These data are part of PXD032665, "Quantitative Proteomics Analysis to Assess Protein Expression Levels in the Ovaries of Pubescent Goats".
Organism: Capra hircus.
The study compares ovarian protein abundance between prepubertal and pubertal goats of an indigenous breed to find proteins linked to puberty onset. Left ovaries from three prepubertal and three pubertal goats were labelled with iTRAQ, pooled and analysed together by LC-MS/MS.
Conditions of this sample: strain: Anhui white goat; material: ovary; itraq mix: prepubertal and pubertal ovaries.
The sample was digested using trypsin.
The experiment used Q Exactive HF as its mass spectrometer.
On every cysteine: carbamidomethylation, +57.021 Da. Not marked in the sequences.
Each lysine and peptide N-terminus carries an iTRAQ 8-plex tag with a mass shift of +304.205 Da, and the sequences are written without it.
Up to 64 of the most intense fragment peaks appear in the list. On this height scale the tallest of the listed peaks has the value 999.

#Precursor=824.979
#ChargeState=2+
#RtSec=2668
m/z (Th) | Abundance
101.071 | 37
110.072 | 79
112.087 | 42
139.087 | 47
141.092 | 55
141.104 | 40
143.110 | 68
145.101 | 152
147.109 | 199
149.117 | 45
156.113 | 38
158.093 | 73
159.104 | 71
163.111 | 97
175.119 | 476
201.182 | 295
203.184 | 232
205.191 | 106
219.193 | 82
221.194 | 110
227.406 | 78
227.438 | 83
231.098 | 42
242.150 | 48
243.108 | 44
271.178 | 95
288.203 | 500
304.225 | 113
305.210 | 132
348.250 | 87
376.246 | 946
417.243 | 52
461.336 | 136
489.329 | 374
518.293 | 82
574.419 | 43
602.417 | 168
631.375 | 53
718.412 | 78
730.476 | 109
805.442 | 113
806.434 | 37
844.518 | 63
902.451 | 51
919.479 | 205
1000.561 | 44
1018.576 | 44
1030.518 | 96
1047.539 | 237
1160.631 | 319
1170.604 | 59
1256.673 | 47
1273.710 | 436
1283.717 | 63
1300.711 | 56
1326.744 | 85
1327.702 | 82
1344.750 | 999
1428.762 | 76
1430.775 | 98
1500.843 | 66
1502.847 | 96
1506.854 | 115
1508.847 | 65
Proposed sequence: ALLQNSSLTELR
Probability: 0.99
Modifications: only the fixed ones
Formula: C64[13C]7H125N20[15N]O23
Calculated monoisotopic mass: 1647.9462 Da
Bond coverage: 11 of 11
Neutral mass: 1647.943 Da
Order not fixed by the main ion series: none
Ion assignments: 101.071 -> immonium Q, 112.087 -> immonium R-NH3, 158.093 -> y1-NH3+, 175.119 -> y1+, 231.098 -> internal-TE, 242.150 -> internal-LQ, 243.108 -> internal-QN, 271.178 -> y2-NH3+, 288.203 -> y2+, 305.210 -> tag ion, 348.250 -> a1+, 376.246 -> b1+, 417.243 -> y3+, 461.336 -> a2+, 489.329 -> b2+, 518.293 -> y4+, 574.419 -> a3+, 602.417 -> b3+, 631.375 -> y5+, 718.412 -> y6+, 730.476 -> b4+, 805.442 -> y7+, 844.518 -> b5+, 902.451 -> y8-NH3+, 919.479 -> y8+, 1000.561 -> b7-H2O+, 1018.576 -> b7+, 1030.518 -> y9-NH3+, 1047.539 -> y9+, 1160.631 -> y10+, 1256.673 -> y11-NH3+, 1273.710 -> y11+, 1344.750 -> b10-NH3+